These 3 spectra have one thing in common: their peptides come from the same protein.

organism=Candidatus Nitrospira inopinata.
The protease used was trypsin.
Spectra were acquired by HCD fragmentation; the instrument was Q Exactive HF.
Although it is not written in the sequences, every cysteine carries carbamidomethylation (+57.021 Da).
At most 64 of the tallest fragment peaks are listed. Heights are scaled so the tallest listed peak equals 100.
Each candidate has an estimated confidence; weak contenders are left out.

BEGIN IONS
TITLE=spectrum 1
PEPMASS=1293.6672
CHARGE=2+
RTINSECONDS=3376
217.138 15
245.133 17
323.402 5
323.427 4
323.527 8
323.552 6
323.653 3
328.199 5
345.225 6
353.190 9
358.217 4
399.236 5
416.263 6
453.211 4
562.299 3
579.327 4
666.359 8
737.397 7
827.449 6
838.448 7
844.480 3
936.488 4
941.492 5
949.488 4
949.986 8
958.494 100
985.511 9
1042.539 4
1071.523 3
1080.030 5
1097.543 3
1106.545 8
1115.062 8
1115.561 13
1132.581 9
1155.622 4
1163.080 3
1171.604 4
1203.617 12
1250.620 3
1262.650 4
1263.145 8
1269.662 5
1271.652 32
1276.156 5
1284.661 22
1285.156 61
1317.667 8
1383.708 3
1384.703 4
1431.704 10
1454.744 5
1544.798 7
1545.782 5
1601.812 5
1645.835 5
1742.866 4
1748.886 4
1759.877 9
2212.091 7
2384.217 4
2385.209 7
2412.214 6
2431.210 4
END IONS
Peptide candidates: {"MLLPTDRNTLNNAFFTASYAGLR": "99%"}
Marked peaks: {"958.494": "y17^2+", "1285.156": "prec-NH3^2+", "1284.661": "prec-H2O^2+", "245.133": "b2", "217.138": "a2", "1115.561": "y10-NH3", "1203.617": "y11", "1431.704": "y13", "985.511": "y9", "1759.877": "y16", "1132.581": "y10", "1115.062": "y20^2+", "1317.667": "y12", "1106.545": "y20-NH3^2+", "949.986": "y17-NH3^2+", "666.359": "y6", "737.397": "y7", "2385.209": "a22 isotope", "2212.091": "y20-NH3", "1544.798": "y14", "838.448": "y8", "2412.214": "b22", "416.263": "y4", "345.225": "y3", "827.449": "b7", "1645.835": "y15", "1269.662": "b11", "328.199": "y3-NH3", "399.236": "y4-NH3", "1601.812": "b14", "1454.744": "b13", "941.492": "b8", "579.327": "y5", "1171.604": "y21^2+", "2384.217": "a22", "1748.886": "b15", "1155.622": "b10", "358.217": "b3", "1384.703": "b12 isotope", "1042.539": "b9", "949.488": "y17-H2O^2+", "1742.866": "y16-NH3", "562.299": "y5-NH3", "1383.708": "b12", "1163.080": "y21-NH3^2+"}

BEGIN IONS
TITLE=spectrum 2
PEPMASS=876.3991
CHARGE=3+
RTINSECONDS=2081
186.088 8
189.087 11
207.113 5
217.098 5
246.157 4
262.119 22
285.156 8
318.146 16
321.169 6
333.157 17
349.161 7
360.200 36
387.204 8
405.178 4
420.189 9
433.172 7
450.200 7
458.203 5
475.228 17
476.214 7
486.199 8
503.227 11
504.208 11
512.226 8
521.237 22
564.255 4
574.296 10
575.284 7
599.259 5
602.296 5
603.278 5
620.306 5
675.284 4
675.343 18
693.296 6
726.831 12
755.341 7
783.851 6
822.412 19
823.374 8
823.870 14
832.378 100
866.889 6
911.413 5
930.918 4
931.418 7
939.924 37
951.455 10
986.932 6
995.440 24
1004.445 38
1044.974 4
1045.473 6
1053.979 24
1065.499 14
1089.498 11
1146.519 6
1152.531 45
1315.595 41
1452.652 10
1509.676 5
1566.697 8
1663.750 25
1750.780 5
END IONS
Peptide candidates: {"TSFNAVEGASPGGHYSNEFTVDNAR": "99%"}
Marked peaks: {"832.378": "y15^2+", "1152.531": "y10", "1315.595": "y11", "1004.445": "y19^2+", "939.924": "y18^2+", "360.200": "y3", "1663.750": "y15", "995.440": "y19-H2O^2+", "1053.979": "y20^2+", "262.119": "int FN", "521.237": "b5", "822.412": "y7", "675.343": "y6", "475.228": "y4", "333.157": "int FNA", "318.146": "b3-H2O", "1065.499": "y9", "823.870": "y15-NH3^2+", "726.831": "y12^2+", "189.087": "b2", "1089.498": "y21^2+", "504.208": "b5-NH3", "503.227": "b5-H2O", "574.296": "y5", "951.455": "y8", "1452.652": "y12", "420.189": "int SFNA", "186.088": "int NA", "512.226": "int PGGHY", "1566.697": "y14", "285.156": "int NAV", "823.374": "y15-H2O^2+", "450.200": "b4", "755.341": "y13^2+", "433.172": "b4-NH3", "349.161": "int PGGH", "931.418": "y18-NH3^2+", "866.889": "y16-H2O^2+", "1045.473": "y20-NH3^2+", "783.851": "y14^2+", "1146.519": "y22^2+", "1509.676": "y13", "599.259": "int PGGHYS", "620.306": "b6", "603.278": "b6-NH3", "911.413": "y17^2+", "602.296": "b6-H2O", "1750.780": "y16", "458.203": "y4-NH3", "930.918": "y18-H2O^2+", "1044.974": "y20-H2O^2+", "246.157": "y2"}

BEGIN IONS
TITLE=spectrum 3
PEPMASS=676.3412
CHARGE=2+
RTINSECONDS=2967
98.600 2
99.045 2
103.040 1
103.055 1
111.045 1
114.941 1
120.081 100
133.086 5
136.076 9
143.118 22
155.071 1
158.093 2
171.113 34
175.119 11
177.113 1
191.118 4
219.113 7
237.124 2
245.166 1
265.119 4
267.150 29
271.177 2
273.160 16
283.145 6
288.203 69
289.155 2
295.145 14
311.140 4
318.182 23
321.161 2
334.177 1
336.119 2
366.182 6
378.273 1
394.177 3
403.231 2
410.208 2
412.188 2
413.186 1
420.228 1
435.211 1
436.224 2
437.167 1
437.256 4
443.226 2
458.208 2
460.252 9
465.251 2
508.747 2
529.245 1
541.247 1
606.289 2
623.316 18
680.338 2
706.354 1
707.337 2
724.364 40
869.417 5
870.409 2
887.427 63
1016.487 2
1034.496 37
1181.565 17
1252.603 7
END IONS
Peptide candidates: {"VAFFYTYGDLR": "99%"}
Marked peaks: {"120.081": "imm. F", "288.203": "y2", "887.427": "y7", "724.364": "y6", "1034.496": "y8", "171.113": "b2", "267.150": "int FF-CO", "318.182": "b3", "143.118": "a2", "623.316": "y5", "1181.565": "y9", "295.145": "int FF", "175.119": "y1", "136.076": "imm. Y", "460.252": "y4", "219.113": "int AF", "1252.603": "y10", "283.145": "int FY-CO", "366.182": "int AFF", "869.417": "y7-H2O", "191.118": "int AF-CO", "437.256": "a4", "311.140": "int FY", "265.119": "int YT", "394.177": "int FYT-H2O", "271.177": "y2-NH3", "237.124": "int YT-CO", "606.289": "y5-NH3", "458.208": "int FFY", "1016.487": "y8-H2O", "870.409": "y7-NH3", "403.231": "y3", "412.188": "int FYT", "707.337": "y6-NH3", "443.226": "y4-NH3", "158.093": "y1-NH3", "336.119": "int YGD", "508.747": "y8-H2O^2+", "465.251": "b4", "437.167": "int TYGD", "435.211": "y7-H2O^2+", "706.354": "y6-H2O", "529.245": "int AFFY"}

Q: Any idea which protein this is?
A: Short chain amide porin (NITINOP_2921, A0A0S4KUZ2).

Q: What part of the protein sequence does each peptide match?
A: TSFNAVEGASPGGHYSNEFTVDNAR (54-78), MLLPTDRNTLNNAFFTASYAGLR (153-175), VAFFYTYGDLR (399-409).

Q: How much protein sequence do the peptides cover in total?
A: Covered residues: 59/435 (14%).